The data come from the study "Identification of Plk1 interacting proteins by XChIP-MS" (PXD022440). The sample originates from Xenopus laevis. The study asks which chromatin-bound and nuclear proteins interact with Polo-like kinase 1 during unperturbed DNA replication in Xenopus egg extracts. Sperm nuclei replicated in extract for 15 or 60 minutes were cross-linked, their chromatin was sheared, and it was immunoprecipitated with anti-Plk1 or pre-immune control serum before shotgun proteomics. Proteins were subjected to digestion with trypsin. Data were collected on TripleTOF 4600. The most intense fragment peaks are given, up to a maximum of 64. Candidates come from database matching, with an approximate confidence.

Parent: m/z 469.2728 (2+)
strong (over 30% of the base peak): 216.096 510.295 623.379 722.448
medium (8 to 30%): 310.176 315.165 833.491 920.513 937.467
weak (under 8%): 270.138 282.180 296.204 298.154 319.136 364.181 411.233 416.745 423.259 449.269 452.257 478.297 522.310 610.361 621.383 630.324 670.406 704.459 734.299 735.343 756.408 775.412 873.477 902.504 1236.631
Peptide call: SQVLSLYK
Estimated confidence: high, 99%
Mods: none; Chemical formula: C43H72N10O13; Theoretical neutral mass: 936.5280 Da; Mass error: +3.2 ppm; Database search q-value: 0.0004; Precursor neutral mass: 936.531 Da
Marked peaks:
ion	m/z
y(6)	722.448
y(5)	623.379
b(2)	216.096
y(4)	510.295
y(2)	310.176
b(3)	315.165
y(7)-17	833.491
y(3)	423.259
y(7)-18^2	416.745
b(6)-18	610.361